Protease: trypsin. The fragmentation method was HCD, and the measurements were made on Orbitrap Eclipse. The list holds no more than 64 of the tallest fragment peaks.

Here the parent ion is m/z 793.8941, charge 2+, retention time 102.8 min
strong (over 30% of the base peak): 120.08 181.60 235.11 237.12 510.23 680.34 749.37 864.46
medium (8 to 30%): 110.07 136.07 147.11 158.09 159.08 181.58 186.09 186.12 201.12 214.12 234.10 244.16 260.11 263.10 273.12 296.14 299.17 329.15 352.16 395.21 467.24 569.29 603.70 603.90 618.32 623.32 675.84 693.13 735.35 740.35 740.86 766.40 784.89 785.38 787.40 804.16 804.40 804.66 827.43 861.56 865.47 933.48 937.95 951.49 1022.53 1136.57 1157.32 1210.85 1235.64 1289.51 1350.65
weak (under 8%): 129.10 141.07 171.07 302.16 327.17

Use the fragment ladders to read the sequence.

The precursor has m/z 793.8941 and charge 2+, which gives a neutral mass of 1585.774 Da.

b ions: N-terminus first, starting mass one proton (1.007):
b2 159.08: +158.07 = a gap consistent with A + S, or G + T
b3 296.14: +137.06 = H
b4 395.21: +99.07 = V
b5 510.23: +115.02 = D
b6 623.32: +113.09 = L/I
b7 680.34: +57.02 = G
b9 864.46: +184.12 = a gap consistent with A + L/I
b10 951.49: +87.03 = S
b11 1022.53: +71.04 = A
b12 1136.57: +114.04 = N
b13 1235.64: +99.07 = V
b14 1350.65: +115.01 = D
Difference between MH+ less water and the last b ion: 218.12 = a gap consistent with A + F

That gives [158.07]HVDLG[184.12]SANVD[218.12]; these steps do not settle the rest. Read L as L or I.

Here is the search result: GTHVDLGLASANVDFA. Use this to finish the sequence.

158.07: GT, 158.069 by calculation
184.12: LA, 184.121 by calculation
218.12: FA, 218.106 by calculation
Its calculated mass is 1585.774 Da, and the precursor gives 1585.774.

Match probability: 0.99
Fragment matches: imm. H (110.07) | imm. F (120.08) | b2-H2O (141.07) | int. AN-CO (158.09) | b2 (159.08) | int. AN (186.09) | int. NV-CO (186.12) | int. NV (214.12) | int. DF-CO (235.11) | y2 (237.12) | int. DF (263.10) | int. SAN (273.12) | b3 (296.14) | int. NVD (329.15) | b4 (395.21) | b10-H2O++ (467.24) | b5 (510.23) | b13++ (618.32) | b6 (623.32) | b14++ (675.84) | b7 (680.34) | b15-NH3++ (740.86) | b15++ (749.37) | precursor-H2O++ (784.89) | precursor-NH3++ (785.38) | b9 (864.46) | b10-H2O (933.48) | b10 (951.49) | b11 (1022.53) | b12 (1136.57) | b13 (1235.64) | b14 (1350.65)